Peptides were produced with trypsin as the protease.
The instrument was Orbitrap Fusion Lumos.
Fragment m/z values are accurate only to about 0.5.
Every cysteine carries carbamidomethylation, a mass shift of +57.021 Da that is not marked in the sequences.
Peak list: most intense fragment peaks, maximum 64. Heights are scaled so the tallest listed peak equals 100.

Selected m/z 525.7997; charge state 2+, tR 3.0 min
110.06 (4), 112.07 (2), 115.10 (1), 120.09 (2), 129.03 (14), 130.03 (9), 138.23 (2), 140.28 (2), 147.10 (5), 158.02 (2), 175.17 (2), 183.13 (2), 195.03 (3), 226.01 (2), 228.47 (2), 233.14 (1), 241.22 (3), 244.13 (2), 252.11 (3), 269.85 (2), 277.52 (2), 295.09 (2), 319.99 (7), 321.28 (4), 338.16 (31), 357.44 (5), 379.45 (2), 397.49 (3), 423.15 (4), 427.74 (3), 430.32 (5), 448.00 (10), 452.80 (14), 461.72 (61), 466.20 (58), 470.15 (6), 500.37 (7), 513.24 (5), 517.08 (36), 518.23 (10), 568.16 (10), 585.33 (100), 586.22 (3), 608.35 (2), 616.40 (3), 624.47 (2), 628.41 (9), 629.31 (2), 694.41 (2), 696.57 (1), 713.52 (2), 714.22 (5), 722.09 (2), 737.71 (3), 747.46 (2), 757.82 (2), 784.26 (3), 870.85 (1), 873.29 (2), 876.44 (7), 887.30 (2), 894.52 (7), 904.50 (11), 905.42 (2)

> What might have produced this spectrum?
KVELDKYR
Probability: 0.99
Also possible: none

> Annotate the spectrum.
338.16	y2 +YR
466.20	y3 +K
694.41	y5 +LD
461.72	y7++ +VE
470.15	b4
585.33	b5 +D
713.52	b6 +K
876.44	b7 +Y
158.02	y1-NH3
904.50	y7-H2O
452.80	y7-H2O++
568.16	b5-NH3
517.08	precursor-H2O++
586.22	b5 13C

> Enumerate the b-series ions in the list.
b4, b5, b6 and b7.

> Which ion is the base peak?
The signal at m/z 585.33 is annotated b5: the first 5 residues (KVELD), charge 1+.

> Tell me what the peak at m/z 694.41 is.
The peak at m/z 694.41 belongs to y5, i.e. the last 5 residues (LDKYR), charge 1+.